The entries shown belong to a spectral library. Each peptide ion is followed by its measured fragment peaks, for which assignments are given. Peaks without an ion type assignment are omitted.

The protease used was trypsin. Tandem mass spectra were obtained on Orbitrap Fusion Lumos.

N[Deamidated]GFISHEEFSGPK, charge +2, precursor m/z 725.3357
129.102	12	y(1)-H2O+
130.086	3	y(1)-NH3+
147.112	7	y(1)+
155.081	4	GP internal
173.055	3	b(2)+
183.112	2	IS-H2O internal
197.104	2	SH-CO internal
201.123	4	IS internal
225.098	11	SH internal
226.155	4	y(2)-H2O+
233.164	3	FI-CO internal
244.165	14	y(2)+
261.159	2	FI internal
267.108	4	HE internal
292.129	14	a(3)+
301.186	11	y(3)+
320.124	23	b(3)+
354.140	6	SHE internal
388.218	11	y(4)+
405.212	4	GFIS internal
483.183	7	SHEE internal
500.231	4	y(9)-H2O++
535.286	14	y(5)+
639.293	3	b(6)-H2O+
646.315	3	y(6)-H2O+
657.298	2	b(6)+
664.327	14	y(6)+
716.332	3	prec-H2O++
716.824	3	prec-NH3++
775.353	6	y(7)-H2O+
786.346	3	b(7)+
793.369	35	y(7)+
912.417	2	y(8)-H2O+
915.382	4	b(8)+
930.426	56	y(8)+
999.448	6	y(9)-H2O+
1017.454	100	y(9)+
1130.545	21	y(10)+
1206.492	3	b(11)+
1334.633	11	y(12)+
Est. probability: 99%

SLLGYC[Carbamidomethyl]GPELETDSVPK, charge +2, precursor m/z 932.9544
171.113	6	LG internal
173.128	59	a(2)+
193.097	8	GY-CO internal
201.124	68	b(2)+
218.059	7	C[Carbamidomethyl]G internal
221.092	9	GY internal
226.155	17	y(2)-H2O+
227.103	21	PE internal
243.134	6	EL internal
244.166	100	y(2)+
284.125	16	GPE internal
296.198	8	b(3)-H2O+
314.209	10	b(3)+
334.179	7	LGY internal
340.188	19	PEL internal
343.234	7	y(3)+
353.218	13	b(4)-H2O+
371.230	15	b(4)+
381.125	9	GYC[Carbamidomethyl] internal
397.211	8	GPEL internal
430.267	13	y(4)+
444.156	15	C[Carbamidomethyl]GPE internal
469.232	16	PELE internal
545.290	7	y(5)+
557.784	7	y(10)++
570.275	7	PELET internal
646.341	19	y(6)+
685.305	15	PELETD internal
775.385	18	y(7)+
888.472	17	y(8)+
1017.511	5	y(9)+
1114.562	32	y(10)+
1171.586	43	y(11)+
1331.619	25	y(12)+
1551.714	17	y(14)+
Est. probability: 99%

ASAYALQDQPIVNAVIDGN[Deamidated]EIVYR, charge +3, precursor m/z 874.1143
157.133	7	AL-CO internal
158.092	5	y(1)-NH3+
171.113	5	AV internal
175.119	24	y(1)+
183.149	9	PI-CO internal
185.128	12	AL internal
185.164	9	IV-CO internal
201.124	11	ID-CO internal
211.144	9	PI internal
212.103	18	b(3)-H2O+
213.161	11	IV internal
214.118	11	VN internal
229.118	9	ID internal
235.110	8	AY internal
244.094	12	QD internal
285.155	15	VNA internal
321.157	12	y(2)-NH3+
338.183	11	y(2)+
372.153	11	QDQ internal
424.254	8	PIVN internal
437.251	14	y(3)+
464.211	11	b(5)+
550.333	14	y(4)+
679.377	72	y(5)+
794.407	22	y(6)+
851.423	60	y(7)+
948.443	33	b(9)+
966.454	70	y(8)+
1079.533	100	y(9)+
1178.608	20	y(10)+
1363.692	22	y(12)+
Est. probability: 99%

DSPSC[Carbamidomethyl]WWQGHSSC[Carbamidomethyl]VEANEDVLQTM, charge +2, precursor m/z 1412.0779
251.106	39	y(2)+
282.110	16	b(3)-H2O+
297.119	16	EAN-H2O internal
315.131	22	EAN internal
327.112	33	PSC[Carbamidomethyl]-H2O internal
345.123	35	PSC[Carbamidomethyl] internal
359.119	67	NED internal
361.154	100	y(3)-H2O+
379.162	21	y(3)+
430.157	31	ANED internal
458.188	29	NEDV internal
474.240	22	y(4)-H2O+
529.172	25	b(5)-H2O+
531.199	36	PSC[Carbamidomethyl]W internal
715.249	17	b(6)-H2O+
733.259	32	b(6)+
893.340	20	b(15)-H2O++
902.352	15	b(15)++
919.339	45	b(7)+
1029.394	15	b(8)-H2O+
1047.398	20	b(8)+
1213.477	61	a(10)+
1241.477	49	b(10)+
1300.519	24	a(11)+
1310.498	16	b(11)-H2O+
1328.506	64	b(11)+
1397.540	48	b(12)-H2O+
1547.584	16	a(13)+
1575.568	58	b(13)+
1646.650	15	a(14)+
1674.629	77	b(14)+
1803.673	90	b(15)+
1874.715	42	b(16)+
1988.762	15	b(17)+
Est. probability: 99%